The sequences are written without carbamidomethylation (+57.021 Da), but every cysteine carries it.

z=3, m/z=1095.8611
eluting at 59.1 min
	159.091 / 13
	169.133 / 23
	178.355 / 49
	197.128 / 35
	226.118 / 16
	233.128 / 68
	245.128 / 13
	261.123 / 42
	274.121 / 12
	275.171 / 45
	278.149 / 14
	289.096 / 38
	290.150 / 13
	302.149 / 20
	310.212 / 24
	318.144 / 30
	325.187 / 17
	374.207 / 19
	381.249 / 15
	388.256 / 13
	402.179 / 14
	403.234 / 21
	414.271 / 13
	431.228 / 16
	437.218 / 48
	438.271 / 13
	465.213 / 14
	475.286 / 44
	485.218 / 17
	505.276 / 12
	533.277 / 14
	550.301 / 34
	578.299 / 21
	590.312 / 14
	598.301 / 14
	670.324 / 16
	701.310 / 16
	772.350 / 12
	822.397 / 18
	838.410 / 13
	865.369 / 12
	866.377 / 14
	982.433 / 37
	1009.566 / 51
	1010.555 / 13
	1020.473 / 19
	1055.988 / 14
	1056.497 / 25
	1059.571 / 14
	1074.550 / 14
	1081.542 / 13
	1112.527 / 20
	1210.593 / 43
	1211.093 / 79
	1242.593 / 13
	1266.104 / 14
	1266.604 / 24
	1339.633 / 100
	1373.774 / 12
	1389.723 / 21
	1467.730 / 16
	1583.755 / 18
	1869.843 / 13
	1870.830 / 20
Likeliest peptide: FGPYLCQPVIAGLGDDDKPFICTMDSIGAK
Confidence: 0.99
Molecular formula: C146H225N35O45S3; Monoisotopic mass: 3284.5556 Da; Error: +1.8 ppm; Bond coverage: 17 of 29; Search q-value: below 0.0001; Measured neutral mass: 3284.561 Da; Residues the ladder does not order: F1-P3, C6-Q7, P8-V9, G12-L13, G14-D17, F20-I21, T23-M24, G28-K30
Assignments:
  275.171 y(3)
  302.149 b(3)
  310.212 internal PVI
  318.144 internal GPY
  325.187 internal QPV
  374.207 internal PYL
  381.249 internal PVIA
  388.256 y(4)
  402.179 internal LCQ
  431.228 internal GPYL
  437.218 a(4)
  438.271 internal QPVI
  465.213 b(4)
  475.286 y(5)
  485.218 internal CQPV
  550.301 a(5)
  578.299 b(5)
  590.312 y(6)
  670.324 y(12)++
  822.397 y(8)
  866.377 b(7)
  982.433 y(9)
  1020.473 y(19)++
  1055.988 y(20)++
  1056.497 y(20)++ isotope
  1112.527 y(21)++
  1210.593 y(23)++
  1211.093 y(23)++ isotope
  1242.593 y(11)
  1266.104 y(24)-NH3++
  1266.604 y(24)-NH3++ isotope
  1339.633 y(12)
  1467.730 y(13)
  1869.843 y(17)
  1870.830 y(17) isotope

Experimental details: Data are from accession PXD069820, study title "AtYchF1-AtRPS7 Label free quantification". The sample derives from Arabidopsis thaliana. Sample conditions: material: whole seedlings; time: 11 days old. Protein cleavage by trypsin. Acquired on Orbitrap Fusion Lumos with HCD.